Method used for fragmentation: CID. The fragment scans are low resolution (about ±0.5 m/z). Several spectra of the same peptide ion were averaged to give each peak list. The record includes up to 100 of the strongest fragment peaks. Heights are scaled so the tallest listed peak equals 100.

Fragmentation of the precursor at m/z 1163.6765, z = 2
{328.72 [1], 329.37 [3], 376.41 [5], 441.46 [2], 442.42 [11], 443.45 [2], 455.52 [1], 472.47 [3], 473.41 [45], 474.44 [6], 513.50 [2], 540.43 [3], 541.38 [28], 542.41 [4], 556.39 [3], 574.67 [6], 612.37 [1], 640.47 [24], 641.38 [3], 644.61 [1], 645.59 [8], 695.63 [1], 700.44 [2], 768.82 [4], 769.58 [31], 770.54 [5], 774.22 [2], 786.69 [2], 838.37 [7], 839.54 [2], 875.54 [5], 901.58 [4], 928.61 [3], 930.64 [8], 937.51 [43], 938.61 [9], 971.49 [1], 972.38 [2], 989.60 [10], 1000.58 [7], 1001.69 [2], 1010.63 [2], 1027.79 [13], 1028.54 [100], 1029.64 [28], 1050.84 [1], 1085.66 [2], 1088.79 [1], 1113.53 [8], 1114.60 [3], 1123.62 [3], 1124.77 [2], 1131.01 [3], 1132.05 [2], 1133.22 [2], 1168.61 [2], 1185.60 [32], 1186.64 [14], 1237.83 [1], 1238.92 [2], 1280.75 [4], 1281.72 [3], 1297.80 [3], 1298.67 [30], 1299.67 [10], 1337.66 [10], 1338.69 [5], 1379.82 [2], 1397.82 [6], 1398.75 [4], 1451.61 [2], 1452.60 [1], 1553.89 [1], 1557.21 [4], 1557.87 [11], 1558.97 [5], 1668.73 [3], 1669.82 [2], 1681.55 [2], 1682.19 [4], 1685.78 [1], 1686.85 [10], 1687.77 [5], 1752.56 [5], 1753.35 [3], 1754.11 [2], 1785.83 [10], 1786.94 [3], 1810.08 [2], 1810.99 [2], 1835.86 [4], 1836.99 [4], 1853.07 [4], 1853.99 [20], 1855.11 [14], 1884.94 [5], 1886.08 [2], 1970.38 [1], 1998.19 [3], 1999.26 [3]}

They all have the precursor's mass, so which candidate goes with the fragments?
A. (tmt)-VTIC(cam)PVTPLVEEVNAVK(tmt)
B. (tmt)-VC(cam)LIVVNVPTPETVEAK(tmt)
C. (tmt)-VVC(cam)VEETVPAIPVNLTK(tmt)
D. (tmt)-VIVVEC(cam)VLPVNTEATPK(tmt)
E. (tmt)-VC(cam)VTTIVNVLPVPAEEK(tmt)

Answer: D ((tmt)-VIVVEC(cam)VLPVNTEATPK(tmt)). Matched b and y ions per candidate: 4 for A, 5 for B, 6 for C, 28 for D and 6 for E.

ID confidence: 99%
Explained peaks: 1028.54 b7+, 473.41 y2+, 1185.60 y9+, 769.58 b5+, 1298.67 y10+, 541.38 b3+, 1029.64 b7+ 13C, 640.47 b4+, 1853.99 b15+, 1186.64 y9+ 13C, 1855.11 b15+ 13C, 1557.87 y12+, 442.42 b2+, 989.60 y7+, 1686.85 y13+, 1299.67 y10+ 13C, 1337.66 b10+, 1785.83 y14+, 1113.53 a8+, 645.59 y4+, 1000.58 a7+, 474.44 y2+ 13C, 1397.82 y11+, 875.54 y6+, 1558.97 y12+ 13C, 1687.77 y13+ 13C, 1884.94 y15+, 1338.69 b10+ 13C, 770.54 b5+ 13C, 376.41 y1+, 901.58 a6+, 1280.75 y10-H2O+, 1835.86 b15-H2O+, 542.41 b3+ 13C, 1398.75 y11+ 13C, 1123.62 b8-H2O+, 641.38 b4+ 13C, 1786.94 y14+ 13C, 1668.73 y13-H2O+, 556.39 y3-H2O+, 1999.26 y16+ 13C, 329.37 b1+, 1998.19 y16+, 443.45 b2+ 13C, 1886.08 y15+ 13C, 1124.77 b8-H2O+ 13C